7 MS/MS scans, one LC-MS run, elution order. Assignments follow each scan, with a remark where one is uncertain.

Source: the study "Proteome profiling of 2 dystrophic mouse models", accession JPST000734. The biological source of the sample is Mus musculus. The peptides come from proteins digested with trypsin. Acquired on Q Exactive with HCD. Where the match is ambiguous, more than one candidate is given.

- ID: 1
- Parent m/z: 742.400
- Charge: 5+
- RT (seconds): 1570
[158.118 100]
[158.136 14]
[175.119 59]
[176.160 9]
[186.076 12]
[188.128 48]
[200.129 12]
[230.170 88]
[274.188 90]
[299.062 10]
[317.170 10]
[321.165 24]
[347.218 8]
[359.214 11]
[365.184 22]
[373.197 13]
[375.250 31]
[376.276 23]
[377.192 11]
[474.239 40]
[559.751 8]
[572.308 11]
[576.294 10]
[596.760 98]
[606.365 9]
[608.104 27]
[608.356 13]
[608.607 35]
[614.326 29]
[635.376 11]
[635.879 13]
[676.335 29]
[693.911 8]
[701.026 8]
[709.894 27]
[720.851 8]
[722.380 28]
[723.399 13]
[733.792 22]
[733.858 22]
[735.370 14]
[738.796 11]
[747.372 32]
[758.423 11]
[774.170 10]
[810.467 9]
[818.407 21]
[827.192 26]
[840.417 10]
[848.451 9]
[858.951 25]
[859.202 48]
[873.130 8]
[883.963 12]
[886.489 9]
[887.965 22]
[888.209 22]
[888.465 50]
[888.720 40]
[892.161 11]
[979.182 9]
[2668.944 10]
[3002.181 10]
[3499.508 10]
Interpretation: (tmt)-EDTTAASQEDTGK(tmt)K(tmt)EETK(tmt)PEPNEVR at M+2, probability 0.90
Identified fragments: 175.119 [y1], 274.188 [y2], 614.326 [y5], 840.417 [y7], 810.467 [y15³⁺], 359.214 [b1], 474.239 [b2], 676.335 [b4], 747.372 [b5], 818.407 [b6], 230.170 [intact tag]

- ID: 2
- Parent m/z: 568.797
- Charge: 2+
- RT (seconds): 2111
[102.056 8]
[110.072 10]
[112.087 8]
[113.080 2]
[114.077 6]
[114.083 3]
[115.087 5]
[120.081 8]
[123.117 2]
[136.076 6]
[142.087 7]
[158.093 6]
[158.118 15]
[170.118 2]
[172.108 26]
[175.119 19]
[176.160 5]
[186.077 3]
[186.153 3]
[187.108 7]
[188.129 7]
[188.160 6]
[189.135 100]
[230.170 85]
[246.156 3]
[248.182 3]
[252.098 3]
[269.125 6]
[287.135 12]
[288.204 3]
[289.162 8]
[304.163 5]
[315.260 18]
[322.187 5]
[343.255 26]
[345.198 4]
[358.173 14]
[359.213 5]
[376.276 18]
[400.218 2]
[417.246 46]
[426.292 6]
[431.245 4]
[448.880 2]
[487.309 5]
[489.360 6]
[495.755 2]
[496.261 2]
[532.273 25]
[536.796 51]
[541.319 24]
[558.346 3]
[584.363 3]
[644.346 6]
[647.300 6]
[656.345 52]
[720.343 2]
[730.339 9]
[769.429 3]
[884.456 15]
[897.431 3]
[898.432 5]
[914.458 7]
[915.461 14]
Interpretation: (tmt)-LM(ox)DDLD(me)R, probability 0.70; alternatively (tmt)-LM(ox)DDLDR(me), probability 0.15
Identified fragments, assuming the first: 175.119 [y1], 304.163 [y2], 417.246 [y3], 532.273 [y4], 647.300 [y5], 343.255 [b1], 720.343 [b4], 158.093 [y1-NH3], 287.135 [y2-NH3], 400.218 [y3-NH3], 730.339 [y6-CH4SO], 426.292 [b2-CH4SO], 541.319 [b3-CH4SO], 656.345 [b4-CH4SO], 769.429 [b5-CH4SO], 315.260 [a1], 536.796 [p-CH4SO²⁺], 112.087 [imm. R-NH3], 230.170 [intact tag]

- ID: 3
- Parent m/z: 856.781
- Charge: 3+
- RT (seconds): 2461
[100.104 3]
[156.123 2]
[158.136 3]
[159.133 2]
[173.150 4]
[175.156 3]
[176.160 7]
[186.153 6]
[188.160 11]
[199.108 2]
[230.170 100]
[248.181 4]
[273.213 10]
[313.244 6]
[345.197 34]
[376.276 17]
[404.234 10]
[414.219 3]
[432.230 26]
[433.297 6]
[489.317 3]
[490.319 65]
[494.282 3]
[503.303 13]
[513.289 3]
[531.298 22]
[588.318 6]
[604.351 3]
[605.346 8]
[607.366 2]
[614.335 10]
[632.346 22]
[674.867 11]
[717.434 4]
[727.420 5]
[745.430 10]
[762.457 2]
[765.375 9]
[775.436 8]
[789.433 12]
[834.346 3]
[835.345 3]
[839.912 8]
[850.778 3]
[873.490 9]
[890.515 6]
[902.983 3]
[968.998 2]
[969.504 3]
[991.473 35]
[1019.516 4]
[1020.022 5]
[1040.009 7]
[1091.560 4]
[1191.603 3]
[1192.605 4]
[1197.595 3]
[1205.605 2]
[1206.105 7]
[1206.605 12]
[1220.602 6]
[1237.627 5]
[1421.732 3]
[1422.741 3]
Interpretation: (tmt)-DSVTLQW(diox)EK(tmt)PEC(cam)DGGK(tmt), probability 0.90
Identified fragments: 376.276 [y1], 433.297 [y2], 490.319 [y3], 605.346 [y4], 765.375 [y5], 991.473 [y7], 674.867 [y8²⁺], 968.998 [y12²⁺], 1019.516 [y13²⁺], 345.197 [b1], 432.230 [b2], 531.298 [b3], 632.346 [b4], 745.430 [b5], 873.490 [b6], 1091.560 [b7], 1220.602 [b8], 789.433 [b9²⁺], 1040.009 [b13²⁺], 588.318 [y4-NH3], 839.912 [y10-NH3²⁺], 414.219 [b2-H2O], 513.289 [b3-H2O], 614.335 [b4-H2O], 727.420 [b5-H2O], 404.234 [a2], 503.303 [a3], 604.351 [a4], 717.434 [a5], 1192.605 [a8], 850.778 [p-H2O³⁺], 230.170 [intact tag], 969.504 [y12²⁺ M+1], 1020.022 [y13²⁺ M+1]

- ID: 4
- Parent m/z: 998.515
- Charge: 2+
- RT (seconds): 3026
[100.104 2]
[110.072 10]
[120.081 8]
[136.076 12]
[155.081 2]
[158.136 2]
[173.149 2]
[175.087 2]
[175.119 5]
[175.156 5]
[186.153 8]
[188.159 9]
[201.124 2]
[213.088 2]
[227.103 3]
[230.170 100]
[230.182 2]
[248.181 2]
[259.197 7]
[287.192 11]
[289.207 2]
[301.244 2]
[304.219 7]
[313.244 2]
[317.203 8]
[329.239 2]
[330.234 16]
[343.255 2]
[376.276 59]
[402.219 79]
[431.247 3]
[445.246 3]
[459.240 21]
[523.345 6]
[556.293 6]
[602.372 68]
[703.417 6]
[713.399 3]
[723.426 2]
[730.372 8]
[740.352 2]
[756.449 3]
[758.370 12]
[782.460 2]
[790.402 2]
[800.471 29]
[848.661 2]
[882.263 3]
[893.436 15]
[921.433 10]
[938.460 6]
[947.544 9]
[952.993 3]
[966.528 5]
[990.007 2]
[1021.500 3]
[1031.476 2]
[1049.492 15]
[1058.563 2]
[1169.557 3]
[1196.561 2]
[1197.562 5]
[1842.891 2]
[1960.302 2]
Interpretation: (tmt)-GDGPW(ox)YQFPTPEK(tmt), probability 0.75; alternatively other, probability 0.25
Identified fragments: 376.276 [y1], 602.372 [y3], 703.417 [y4], 800.471 [y5], 947.544 [y6], 287.192 [b1], 402.219 [b2], 459.240 [b3], 556.293 [b4], 758.370 [b5], 921.433 [b6], 1049.492 [b7], 1196.561 [b8], 782.460 [y5-H2O], 1058.563 [y7-NH3], 740.352 [b5-H2O], 1031.476 [b7-H2O], 259.197 [a1], 431.247 [a3], 730.372 [a5], 893.436 [a6], 1021.500 [a7], 990.007 [p-NH3²⁺], 155.081 [int(GP)], 227.103 [int(PE)], 120.081 [imm. F], 136.076 [imm. Y], 230.170 [intact tag]

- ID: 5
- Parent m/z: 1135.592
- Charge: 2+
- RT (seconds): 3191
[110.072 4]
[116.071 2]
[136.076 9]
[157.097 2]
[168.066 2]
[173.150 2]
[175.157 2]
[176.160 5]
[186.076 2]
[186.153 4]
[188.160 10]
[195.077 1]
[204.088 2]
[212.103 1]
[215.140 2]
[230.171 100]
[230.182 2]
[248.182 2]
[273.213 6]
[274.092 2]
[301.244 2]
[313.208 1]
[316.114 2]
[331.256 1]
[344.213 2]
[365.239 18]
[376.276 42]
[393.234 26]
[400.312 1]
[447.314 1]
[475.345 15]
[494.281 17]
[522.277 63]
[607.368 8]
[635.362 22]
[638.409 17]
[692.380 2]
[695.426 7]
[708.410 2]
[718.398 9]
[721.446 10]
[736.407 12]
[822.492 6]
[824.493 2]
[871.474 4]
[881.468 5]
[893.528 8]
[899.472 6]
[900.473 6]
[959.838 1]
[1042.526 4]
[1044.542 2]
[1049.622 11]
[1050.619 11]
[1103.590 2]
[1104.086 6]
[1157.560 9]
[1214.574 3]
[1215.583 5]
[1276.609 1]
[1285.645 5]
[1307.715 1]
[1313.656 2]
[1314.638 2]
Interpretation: (tmt)-YEITYE(me)DGVATM(ox)YVK(tmt), probability 0.90
Identified fragments: 376.276 [y1], 475.345 [y2], 638.409 [y3], 393.234 [b1], 522.277 [b2], 635.362 [b3], 736.407 [b4], 899.472 [b5], 1042.526 [b6], 1157.560 [b7], 1214.574 [b8], 1313.656 [b9], 721.446 [y4-CH4SO], 822.492 [y5-CH4SO], 893.528 [y6-CH4SO], 1049.622 [y8-CH4SO], 718.398 [b4-H2O], 881.468 [b5-H2O], 365.239 [a1], 494.281 [a2], 607.368 [a3], 708.410 [a4], 871.474 [a5], 1285.645 [a9], 1103.590 [p-CH4SO²⁺], 157.097 [int(GV)], 215.140 [int(IT)], 316.114 [int(E(me)DG)], 136.076 [imm. Y], 230.171 [intact tag], 900.473 [b5 M+1], 1050.619 [y8-CH4SO M+1], 1104.086 [p-CH4SO²⁺ M+1]

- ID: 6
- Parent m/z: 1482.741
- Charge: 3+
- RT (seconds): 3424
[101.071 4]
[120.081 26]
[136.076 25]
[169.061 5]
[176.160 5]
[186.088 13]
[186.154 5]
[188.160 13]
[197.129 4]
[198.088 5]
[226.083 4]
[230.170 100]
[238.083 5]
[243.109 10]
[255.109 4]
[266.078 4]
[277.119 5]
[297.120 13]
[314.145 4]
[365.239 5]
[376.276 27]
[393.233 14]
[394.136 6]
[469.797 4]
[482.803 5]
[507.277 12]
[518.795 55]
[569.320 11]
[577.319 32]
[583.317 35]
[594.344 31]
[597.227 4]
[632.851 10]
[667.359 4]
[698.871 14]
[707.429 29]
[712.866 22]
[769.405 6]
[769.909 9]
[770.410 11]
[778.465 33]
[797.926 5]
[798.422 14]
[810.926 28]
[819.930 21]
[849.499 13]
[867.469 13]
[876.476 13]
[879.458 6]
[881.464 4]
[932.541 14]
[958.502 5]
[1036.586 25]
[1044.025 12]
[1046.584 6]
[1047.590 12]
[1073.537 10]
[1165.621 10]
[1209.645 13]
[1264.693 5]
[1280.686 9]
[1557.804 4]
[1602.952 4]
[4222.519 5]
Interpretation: (tmt)-YNGK(tmt)DEVC(cam)LTLYGDGAANQGQIFEAYNM(ox)AALW(diox)K(tmt), probability 0.40; alternatively other, probability 0.60
Identified fragments: 376.276 [y1], 594.344 [y2], 707.429 [y3], 778.465 [y4], 849.499 [y5], 393.233 [b1], 507.277 [b2], 1036.586 [b5], 518.795 [b5²⁺], 1165.621 [b6], 583.317 [b6²⁺], 1264.693 [b7], 632.851 [b7²⁺], 712.866 [b8²⁺], 769.405 [b9²⁺], 819.930 [b10²⁺], 876.476 [b11²⁺], 1044.025 [b14²⁺], 577.319 [y2-NH3], 932.541 [y6-CH4SO], 1046.584 [y7-CH4SO], 1209.645 [y8-CH4SO], 1280.686 [y9-CH4SO], 810.926 [b10-H2O²⁺], 867.469 [b11-H2O²⁺], 365.239 [a1], 186.088 [int(AN)], 243.109 [int(NQ)], 277.119 [int(FE)], 314.145 [int(ANQ)], 101.071 [imm. Q], 120.081 [imm. F], 136.076 [imm. Y], 230.170 [intact tag], 769.909 [b9²⁺ M+1], 770.410 [b9²⁺ M+2]

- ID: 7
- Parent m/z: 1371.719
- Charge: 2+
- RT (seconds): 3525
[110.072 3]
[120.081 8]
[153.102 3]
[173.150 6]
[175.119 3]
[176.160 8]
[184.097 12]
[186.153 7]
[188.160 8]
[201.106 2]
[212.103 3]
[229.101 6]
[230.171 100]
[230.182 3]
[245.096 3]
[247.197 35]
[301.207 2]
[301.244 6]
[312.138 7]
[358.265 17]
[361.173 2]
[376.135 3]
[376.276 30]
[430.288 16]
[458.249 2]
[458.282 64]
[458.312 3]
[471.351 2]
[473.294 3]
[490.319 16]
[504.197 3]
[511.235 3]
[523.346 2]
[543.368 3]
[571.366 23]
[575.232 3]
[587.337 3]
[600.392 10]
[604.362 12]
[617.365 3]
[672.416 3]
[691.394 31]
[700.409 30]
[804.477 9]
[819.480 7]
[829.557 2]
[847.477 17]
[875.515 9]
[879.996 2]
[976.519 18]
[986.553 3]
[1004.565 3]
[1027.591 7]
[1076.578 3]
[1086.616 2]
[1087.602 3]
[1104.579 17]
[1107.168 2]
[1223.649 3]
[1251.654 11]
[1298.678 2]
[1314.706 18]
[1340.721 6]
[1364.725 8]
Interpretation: (tmt)-K(succ)IEFEQFLPM(ox)MQAISNNK(tmt), probability 0.55; alternatively (tmt)-K(succ)IEFEQFLPMM(ox)QAISNNK(tmt), probability 0.25; alternatively (tmt)-K(succ)IEFEQFLP(ox)MMQAISNNK(tmt), probability 0.05
Identified fragments, assuming the first: 376.276 [y1], 490.319 [y2], 604.362 [y3], 691.394 [y4], 804.477 [y5], 875.515 [y6], 458.282 [b1], 571.366 [b2], 700.409 [b3], 847.477 [b4], 976.519 [b5], 1104.579 [b6], 1251.654 [b7], 1364.725 [b8], 358.265 [y1-H2O], 473.294 [y2-NH3], 587.337 [y3-NH3], 986.553 [y7-NH3], 1314.706 [y10-CH4SO], 430.288 [a1], 543.368 [a2], 672.416 [a3], 819.480 [a4], 1076.578 [a6], 1223.649 [a7], 245.096 [int(PM(ox))], 376.135 [int(PM(ox)M)], 504.197 [int(PM(ox)MQ)], 575.232 [int(PM(ox)MQA)], 120.081 [imm. F], 230.171 [intact tag]